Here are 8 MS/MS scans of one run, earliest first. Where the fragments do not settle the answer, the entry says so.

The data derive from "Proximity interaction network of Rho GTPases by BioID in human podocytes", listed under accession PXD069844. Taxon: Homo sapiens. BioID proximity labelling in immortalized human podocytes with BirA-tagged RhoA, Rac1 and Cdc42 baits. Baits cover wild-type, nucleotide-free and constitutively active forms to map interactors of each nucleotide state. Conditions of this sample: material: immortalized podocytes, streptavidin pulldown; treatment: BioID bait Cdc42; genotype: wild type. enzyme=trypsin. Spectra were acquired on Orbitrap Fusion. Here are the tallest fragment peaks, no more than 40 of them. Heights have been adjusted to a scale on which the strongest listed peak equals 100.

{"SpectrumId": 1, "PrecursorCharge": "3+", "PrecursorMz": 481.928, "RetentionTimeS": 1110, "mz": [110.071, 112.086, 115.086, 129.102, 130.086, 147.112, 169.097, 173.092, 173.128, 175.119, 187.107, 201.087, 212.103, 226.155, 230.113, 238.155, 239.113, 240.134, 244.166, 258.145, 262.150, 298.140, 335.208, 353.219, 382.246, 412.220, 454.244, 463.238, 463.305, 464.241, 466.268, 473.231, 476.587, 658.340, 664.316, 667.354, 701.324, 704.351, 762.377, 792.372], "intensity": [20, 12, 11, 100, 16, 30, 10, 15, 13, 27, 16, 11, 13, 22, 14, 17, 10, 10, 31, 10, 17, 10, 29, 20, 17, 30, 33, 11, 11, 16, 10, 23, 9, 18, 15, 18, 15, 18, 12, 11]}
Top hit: KPAEKK(+58.01)PTTEEK
Posterior probability: 20%
Close rivals: KPAEK(+58.01)KPTTEEK (15%)
The doubt is over which residue is modified.
Matched peaks under the best match: 129.102 -> y_1-18; 130.086 -> y_1-17; 147.112 -> y_1; 226.155 -> b_2; 258.145 -> y_2-18; 658.340 -> y_11(2+); 704.351 -> y_6

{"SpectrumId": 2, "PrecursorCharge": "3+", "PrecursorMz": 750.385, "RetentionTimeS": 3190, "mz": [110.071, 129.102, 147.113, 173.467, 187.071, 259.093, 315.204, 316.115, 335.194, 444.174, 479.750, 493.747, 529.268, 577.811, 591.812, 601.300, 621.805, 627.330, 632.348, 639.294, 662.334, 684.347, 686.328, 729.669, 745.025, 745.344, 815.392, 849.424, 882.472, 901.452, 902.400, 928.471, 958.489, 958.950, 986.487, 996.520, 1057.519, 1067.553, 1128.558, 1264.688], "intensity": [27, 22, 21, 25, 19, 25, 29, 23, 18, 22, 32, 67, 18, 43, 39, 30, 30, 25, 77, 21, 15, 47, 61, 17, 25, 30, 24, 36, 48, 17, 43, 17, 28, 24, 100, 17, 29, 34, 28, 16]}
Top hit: EQD(-18.01)QRPLHPVANPHAEISTK
Posterior probability: 35%
Matched peaks: 110.071 -> immonium H; 129.102 -> y_1-18; 147.113 -> y_1; 335.194 -> y_3; 493.747 -> b_8(2+); 591.812 -> b_10(2+); 627.330 -> b_11(2+); 632.348 -> y_12(2+); 639.294 -> b_5; 684.347 -> b_12(2+); 849.424 -> b_7; 882.472 -> y_8; 901.452 -> b_16(2+); 958.489 -> a_8; 986.487 -> b_8; 996.520 -> y_9; 1067.553 -> y_10

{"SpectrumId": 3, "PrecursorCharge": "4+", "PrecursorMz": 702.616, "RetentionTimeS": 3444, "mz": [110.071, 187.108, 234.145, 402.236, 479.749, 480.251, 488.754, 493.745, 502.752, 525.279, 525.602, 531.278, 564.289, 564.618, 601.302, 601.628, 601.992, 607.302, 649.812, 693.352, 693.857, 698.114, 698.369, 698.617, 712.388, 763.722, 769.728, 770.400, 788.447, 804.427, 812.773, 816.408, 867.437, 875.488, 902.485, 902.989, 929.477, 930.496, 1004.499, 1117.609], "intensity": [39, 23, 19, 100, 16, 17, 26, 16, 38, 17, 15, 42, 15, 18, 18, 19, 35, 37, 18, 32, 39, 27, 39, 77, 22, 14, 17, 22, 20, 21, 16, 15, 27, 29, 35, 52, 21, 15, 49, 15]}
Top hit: EQDQRPLHPVANPHAEISTK(+58.01)VPASK
Posterior probability: 40%
Matched peaks: 110.071 -> immonium H; 234.145 -> y_2; 402.236 -> y_4; 493.745 -> b_8-18(2+); 502.752 -> b_8(2+); 564.289 -> b_15(3+); 564.618 -> b_15(3+) isotope; 601.992 -> y_17(3+); 607.302 -> b_16(3+); 693.352 -> b_12(2+); 693.857 -> b_12(2+) isotope; 698.114 -> p-18(4+); 698.369 -> p-17(4+); 698.617 -> p-17(4+) isotope; 769.728 -> b_20(3+); 788.447 -> y_7; 804.427 -> y_15(2+); 867.437 -> b_7; 875.488 -> y_8; 902.485 -> y_17(2+); 902.989 -> y_17(2+) isotope; 1004.499 -> b_8; 1117.609 -> y_10

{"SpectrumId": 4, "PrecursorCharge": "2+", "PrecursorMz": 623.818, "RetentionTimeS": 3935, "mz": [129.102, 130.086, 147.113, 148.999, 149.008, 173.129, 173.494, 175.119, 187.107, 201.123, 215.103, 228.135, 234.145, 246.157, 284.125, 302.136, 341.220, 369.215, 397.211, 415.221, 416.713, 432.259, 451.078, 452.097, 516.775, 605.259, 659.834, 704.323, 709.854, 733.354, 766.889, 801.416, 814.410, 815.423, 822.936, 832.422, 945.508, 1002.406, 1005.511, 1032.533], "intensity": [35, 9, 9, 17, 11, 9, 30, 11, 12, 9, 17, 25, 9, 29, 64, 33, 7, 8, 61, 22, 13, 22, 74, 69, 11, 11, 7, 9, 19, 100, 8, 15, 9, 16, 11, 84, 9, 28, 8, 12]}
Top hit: (+27.99)-SVSLVGEDERK
Posterior probability: 75%
Close rivals: S(+27.99)VSLVGEDERK (10%)
The doubt is over which residue is modified.
Taxon: Homo sapiens
Matched peaks under the best match: 129.102 -> y_1-18; 130.086 -> y_1-17; 147.113 -> y_1; 173.129 -> internal-SL-28; 187.107 -> a_2; 201.123 -> internal-SL; 215.103 -> b_2; 284.125 -> b_3-18; 302.136 -> b_3; 397.211 -> b_4-18; 415.221 -> b_4; 416.713 -> y_7(2+); 432.259 -> y_3; 516.775 -> y_9(2+); 733.354 -> y_6; 814.410 -> y_7-18; 832.422 -> y_7; 945.508 -> y_8; 1032.533 -> y_9

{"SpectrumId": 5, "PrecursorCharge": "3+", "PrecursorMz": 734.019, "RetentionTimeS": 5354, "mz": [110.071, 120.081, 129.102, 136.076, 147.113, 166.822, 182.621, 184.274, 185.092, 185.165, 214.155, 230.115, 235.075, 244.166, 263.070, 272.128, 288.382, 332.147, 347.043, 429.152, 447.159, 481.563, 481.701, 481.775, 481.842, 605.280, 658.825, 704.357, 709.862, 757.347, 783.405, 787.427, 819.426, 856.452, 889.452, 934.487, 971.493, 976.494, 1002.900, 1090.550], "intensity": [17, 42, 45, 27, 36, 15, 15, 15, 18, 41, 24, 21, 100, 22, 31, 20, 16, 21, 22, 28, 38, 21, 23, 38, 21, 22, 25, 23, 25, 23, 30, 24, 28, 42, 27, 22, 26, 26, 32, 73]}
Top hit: TC(+58.01)TTVAFTQVNSEDK(+58.01)GALAK
Posterior probability: 35%
Matched peaks: 120.081 -> immonium F; 129.102 -> y_1-18; 147.113 -> y_1; 235.075 -> a_2; 263.070 -> b_2; 447.159 -> b_4-18; 709.862 -> y_13(2+); 783.405 -> y_14(2+); 889.452 -> y_8; 976.494 -> y_9; 1090.550 -> y_10

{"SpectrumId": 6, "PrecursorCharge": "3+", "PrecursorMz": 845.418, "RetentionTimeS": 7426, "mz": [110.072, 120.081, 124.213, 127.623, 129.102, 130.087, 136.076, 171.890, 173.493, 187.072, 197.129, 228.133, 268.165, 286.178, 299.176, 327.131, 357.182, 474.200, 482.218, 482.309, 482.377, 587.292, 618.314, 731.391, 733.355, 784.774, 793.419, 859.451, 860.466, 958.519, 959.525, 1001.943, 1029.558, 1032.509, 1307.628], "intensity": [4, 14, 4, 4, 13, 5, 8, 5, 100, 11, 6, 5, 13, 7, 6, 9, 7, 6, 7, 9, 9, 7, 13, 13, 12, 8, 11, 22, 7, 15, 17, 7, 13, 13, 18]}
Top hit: GELN(+0.98)GKEGVFPDNFAVQINELDK
Posterior probability: 85%
Elemental formula: C112H172N28O39 | Calculated mass: 2533.2336 Da | Explained intensity: 38% | Backbone bonds with an ion: 7 of 22 | Taxon: Homo sapiens
Matched peaks: 120.081 -> immonium F; 129.102 -> y_1-18; 130.087 -> y_1-17; 187.072 -> b_2; 327.131 -> internal-PDN; 474.200 -> internal-FPDN; 618.314 -> y_5; 731.391 -> y_6; 859.451 -> y_7; 958.519 -> y_8; 959.525 -> y_8 isotope; 1029.558 -> y_9; 1032.509 -> b_10

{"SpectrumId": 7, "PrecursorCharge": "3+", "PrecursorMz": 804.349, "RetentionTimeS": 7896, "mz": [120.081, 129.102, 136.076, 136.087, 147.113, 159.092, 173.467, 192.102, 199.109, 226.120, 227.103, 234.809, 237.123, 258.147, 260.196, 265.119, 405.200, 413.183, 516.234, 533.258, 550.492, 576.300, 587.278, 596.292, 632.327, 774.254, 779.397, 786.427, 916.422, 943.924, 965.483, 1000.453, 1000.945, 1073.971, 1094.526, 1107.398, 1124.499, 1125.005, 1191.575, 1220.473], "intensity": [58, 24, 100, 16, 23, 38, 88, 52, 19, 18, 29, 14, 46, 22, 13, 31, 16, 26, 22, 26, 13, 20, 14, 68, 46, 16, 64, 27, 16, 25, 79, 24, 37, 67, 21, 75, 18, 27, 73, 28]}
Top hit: YTFNEDEGELPEWFVQEEK with a sodium ion in place of a proton (+21.982 Da); the site is not settled
Posterior probability: 90%
Taxon: Homo sapiens
Matched peaks: 120.081 -> immonium F; 129.102 -> y_1-18; 136.076 -> immonium Y; 147.113 -> y_1; 159.092 -> immonium W; 199.109 -> internal-PE-28; 227.103 -> internal-PE; 237.123 -> a_2; 258.147 -> y_2-18; 265.119 -> b_2; 405.200 -> y_3; 413.183 -> internal-PEW; 516.234 -> y_4-17; 533.258 -> y_4; 587.278 -> y_9-18(2+); 596.292 -> y_9(2+); 632.327 -> y_5; 779.397 -> y_6; 965.483 -> y_7; 1000.453 -> y_16(2+); 1073.971 -> y_17(2+); 1094.526 -> y_8; 1107.398 -> b_9; 1124.499 -> y_18(2+); 1125.005 -> y_18(2+) isotope; 1191.575 -> y_9; 1220.473 -> b_10

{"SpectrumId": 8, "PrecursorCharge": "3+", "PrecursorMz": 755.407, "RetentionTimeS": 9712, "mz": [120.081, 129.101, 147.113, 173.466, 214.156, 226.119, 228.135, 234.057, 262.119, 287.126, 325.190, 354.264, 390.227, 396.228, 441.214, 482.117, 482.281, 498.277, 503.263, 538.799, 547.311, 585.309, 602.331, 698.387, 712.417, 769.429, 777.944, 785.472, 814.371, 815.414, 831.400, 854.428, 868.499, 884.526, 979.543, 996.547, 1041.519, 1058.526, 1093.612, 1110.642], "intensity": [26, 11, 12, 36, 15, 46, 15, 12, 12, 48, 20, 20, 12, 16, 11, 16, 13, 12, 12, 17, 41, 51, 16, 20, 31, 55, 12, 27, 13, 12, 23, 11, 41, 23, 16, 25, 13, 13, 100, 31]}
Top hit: QIFNVNN(+0.98)LNLPQVALSFGFK
Posterior probability: 60%
Close rivals: QIFNVN(+0.98)NLNLPQVALSFGFK (35%)
The doubt is over which residue is modified.
Taxon: Homo sapiens
Matched peaks under the best match: 120.081 -> immonium F; 129.101 -> y_1-18; 147.113 -> y_1; 214.156 -> a_2; 226.119 -> internal-PQ; 228.135 -> internal-LN; 262.119 -> internal-FN; 325.190 -> internal-NLP; 396.228 -> internal-PQVA; 498.277 -> y_4; 503.263 -> b_4; 538.799 -> y_10-17(2+); 547.311 -> y_10(2+); 585.309 -> y_5; 602.331 -> b_5; 698.387 -> y_6; 769.429 -> y_7; 814.371 -> b_7-17; 831.400 -> b_7; 868.499 -> y_8; 979.543 -> y_9-17; 996.547 -> y_9; 1041.519 -> b_9-17; 1058.526 -> b_9; 1093.612 -> y_10